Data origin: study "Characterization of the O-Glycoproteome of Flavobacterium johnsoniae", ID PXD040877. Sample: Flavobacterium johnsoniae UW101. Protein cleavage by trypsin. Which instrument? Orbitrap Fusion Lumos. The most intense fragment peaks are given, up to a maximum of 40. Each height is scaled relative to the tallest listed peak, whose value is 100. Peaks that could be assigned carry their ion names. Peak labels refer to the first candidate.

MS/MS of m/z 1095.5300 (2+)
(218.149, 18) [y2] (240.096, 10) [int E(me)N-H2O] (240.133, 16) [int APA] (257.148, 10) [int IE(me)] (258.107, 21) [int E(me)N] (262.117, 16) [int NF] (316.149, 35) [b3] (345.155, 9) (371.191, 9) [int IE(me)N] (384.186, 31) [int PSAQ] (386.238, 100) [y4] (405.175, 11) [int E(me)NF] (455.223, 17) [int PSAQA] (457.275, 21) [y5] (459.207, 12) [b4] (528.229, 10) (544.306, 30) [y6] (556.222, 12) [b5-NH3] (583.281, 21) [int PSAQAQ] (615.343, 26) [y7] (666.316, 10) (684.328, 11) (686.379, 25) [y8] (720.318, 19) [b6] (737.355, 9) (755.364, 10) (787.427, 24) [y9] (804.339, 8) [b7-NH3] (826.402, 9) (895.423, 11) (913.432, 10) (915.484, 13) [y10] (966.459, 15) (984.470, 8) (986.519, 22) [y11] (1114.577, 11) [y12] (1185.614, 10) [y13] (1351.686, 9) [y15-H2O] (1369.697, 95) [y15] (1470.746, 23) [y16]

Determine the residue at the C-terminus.
Lysine, symbol K.

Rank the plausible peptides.
- SDIE(me)NFTPSAQAQTAASAPAAK 0.90

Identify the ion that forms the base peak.
m/z 386.238 is due to y4, that is, the last 4 residues (PAAK), charge 1+.

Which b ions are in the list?
b3, b4 and b6.

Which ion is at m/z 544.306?
Peak m/z 544.306 -> y6: the last 6 residues (SAPAAK), charge 1+.

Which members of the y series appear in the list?
y2, y4, y5, y6, y7, y8, y9, y10, y11, y12, y13, y15 and y16.